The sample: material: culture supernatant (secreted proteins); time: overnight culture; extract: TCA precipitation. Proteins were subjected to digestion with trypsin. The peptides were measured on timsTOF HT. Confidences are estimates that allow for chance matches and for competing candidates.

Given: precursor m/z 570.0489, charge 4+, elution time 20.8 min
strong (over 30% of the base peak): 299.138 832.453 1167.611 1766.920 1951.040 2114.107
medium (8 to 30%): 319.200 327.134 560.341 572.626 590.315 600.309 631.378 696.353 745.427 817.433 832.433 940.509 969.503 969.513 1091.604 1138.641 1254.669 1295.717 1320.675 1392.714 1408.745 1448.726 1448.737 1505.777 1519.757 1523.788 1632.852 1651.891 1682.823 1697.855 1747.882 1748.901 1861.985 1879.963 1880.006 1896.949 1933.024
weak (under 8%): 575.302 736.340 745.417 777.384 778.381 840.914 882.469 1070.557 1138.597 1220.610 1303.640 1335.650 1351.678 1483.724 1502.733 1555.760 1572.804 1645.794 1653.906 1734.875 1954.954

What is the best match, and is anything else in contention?
YYALDKNNKPTHSNAQITAK (99%)

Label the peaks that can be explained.
319.200  y3
560.341  y5
631.378  y6
745.417  y7
832.453  y8
969.513  y9
1070.557  y10
1167.611  y11
1295.717  y12
1523.788  y14
1651.891  y15
1766.920  y16
1880.006  y17
940.509  y17++
1951.040  y18
2114.107  y19
327.134  b2
575.302  y11-H2O++
1392.714  y13-NH3
1505.777  y14-H2O
1748.901  y16-H2O
1861.985  y17-H2O
1933.024  y18-H2O
299.138  a2

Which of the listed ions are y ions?
y3, y5, y6, y7, y8, y9, y10, y11, y12, y14, y15, y16, y17, y18 and y19.

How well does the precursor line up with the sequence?
The computed m/z is 570.0460; the error is therefore +5.1 ppm.

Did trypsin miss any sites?
The number of missed sites is 1: after K6.